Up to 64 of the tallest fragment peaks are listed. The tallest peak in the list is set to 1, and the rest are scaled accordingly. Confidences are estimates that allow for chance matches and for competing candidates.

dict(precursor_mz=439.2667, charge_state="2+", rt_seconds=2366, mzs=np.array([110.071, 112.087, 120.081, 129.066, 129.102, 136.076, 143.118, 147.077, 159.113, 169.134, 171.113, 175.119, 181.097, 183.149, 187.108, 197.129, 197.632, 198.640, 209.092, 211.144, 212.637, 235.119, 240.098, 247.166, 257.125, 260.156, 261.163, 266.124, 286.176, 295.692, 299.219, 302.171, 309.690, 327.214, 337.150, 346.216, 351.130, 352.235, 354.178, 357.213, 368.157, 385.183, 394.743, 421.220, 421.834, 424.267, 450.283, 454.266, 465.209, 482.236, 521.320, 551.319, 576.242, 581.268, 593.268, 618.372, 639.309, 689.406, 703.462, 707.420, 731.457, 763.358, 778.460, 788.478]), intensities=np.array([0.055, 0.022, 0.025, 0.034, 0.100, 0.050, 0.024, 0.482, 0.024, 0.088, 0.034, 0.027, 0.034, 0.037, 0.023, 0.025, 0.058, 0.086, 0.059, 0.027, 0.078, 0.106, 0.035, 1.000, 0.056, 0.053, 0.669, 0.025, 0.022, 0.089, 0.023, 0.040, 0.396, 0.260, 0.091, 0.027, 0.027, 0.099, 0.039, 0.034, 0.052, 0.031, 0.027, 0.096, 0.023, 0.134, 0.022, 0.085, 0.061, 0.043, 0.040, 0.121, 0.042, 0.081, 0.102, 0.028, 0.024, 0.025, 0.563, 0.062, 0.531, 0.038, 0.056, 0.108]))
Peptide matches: {"VARPPPIGA": 0.99}
Molecular formula: C40H68N12O10 | Theoretical neutral mass: 876.5181 Da | Mass error: +0.8 ppm | Explained intensity: 56% | Backbone bonds with an ion: 8 of 8 | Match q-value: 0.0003 | From protein: Induced myeloid leukemia cell differentiation protein Mcl-1 (MCL1, Q07820) | Observed mass: 876.519 Da | Order taken from the database: none
Fragment annotation:
147.077: y2
357.213: y4
454.266: y5
551.319: y6
707.420: y7
778.460: y8
171.113: b2
327.214: b3
424.267: b4
212.637: b4++
521.320: b5
261.163: b5++
618.372: b6
309.690: b6++
731.457: b7
788.478: b8
394.743: b8++
129.066: y2-H2O
143.118: a2
299.219: a3
703.462: a7
183.149: int(PI-CO)
211.144: int(PI)
112.087: imm R-NH3

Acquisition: Sample source (organism): Homo sapiens. Recorded for this sample: extract: HLA-I bound peptides (immunoprecipitation). No protease step here; the peptides were measured undigested. Mass spectrometer Orbitrap Fusion Lumos, fragmentation HCD.